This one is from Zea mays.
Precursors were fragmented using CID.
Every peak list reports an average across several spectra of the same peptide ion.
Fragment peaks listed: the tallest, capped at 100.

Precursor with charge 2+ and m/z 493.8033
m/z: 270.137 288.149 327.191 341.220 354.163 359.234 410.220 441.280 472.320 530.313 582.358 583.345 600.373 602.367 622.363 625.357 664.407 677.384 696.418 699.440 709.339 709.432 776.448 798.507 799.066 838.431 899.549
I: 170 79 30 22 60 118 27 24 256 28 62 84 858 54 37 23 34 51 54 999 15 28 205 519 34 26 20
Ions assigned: y3 (359.234) | y4 (472.320) | y5 (600.373) | y6 (699.440) | y7 (798.507) | y8 (899.549) | b3 (288.149) | y3-H2O (341.220) | y5-NH3 (583.345) | y8-H2O²⁺ (441.280) | b3-H2O (270.137)
Candidate peptides:
1) STVVQLLAR	99%
Mods: none | Chemical formula: C43H79N13O13 | Share of listed intensity explained: 80% | Order taken from the database: L7-R9